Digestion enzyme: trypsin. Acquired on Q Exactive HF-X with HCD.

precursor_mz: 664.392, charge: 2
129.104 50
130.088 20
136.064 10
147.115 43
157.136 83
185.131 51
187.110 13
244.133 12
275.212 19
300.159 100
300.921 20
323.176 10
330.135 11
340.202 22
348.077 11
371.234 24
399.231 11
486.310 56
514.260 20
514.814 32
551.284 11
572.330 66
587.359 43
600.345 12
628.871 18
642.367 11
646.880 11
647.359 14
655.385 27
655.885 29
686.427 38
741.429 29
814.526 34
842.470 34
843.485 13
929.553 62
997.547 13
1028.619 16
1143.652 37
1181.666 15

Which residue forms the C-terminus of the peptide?
Lysine, symbol K.

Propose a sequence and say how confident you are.
ALDVDKVTPNKK (prob. 99%)

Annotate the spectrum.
{"y1-H2O": 129.104, "y1-NH3": 130.088, "y1": 147.115, "a2": 157.136, "b2": 185.131, "int. DK": 244.133, "y2": 275.212, "b3": 300.159, "int. DVD": 330.135, "int. PNK": 340.202, "a4": 371.234, "b4": 399.231, "y4": 486.310, "b5": 514.260, "y9++": 514.814, "y10++": 572.330, "y5": 587.359, "y11++": 628.871, "p-H2O++": 655.385, "p-H2O++ isotope": 655.885, "y6": 686.427, "b7": 741.429, "y7": 814.526, "b8": 842.470, "y8": 929.553, "y9": 1028.619, "y10": 1143.652, "b11": 1181.666}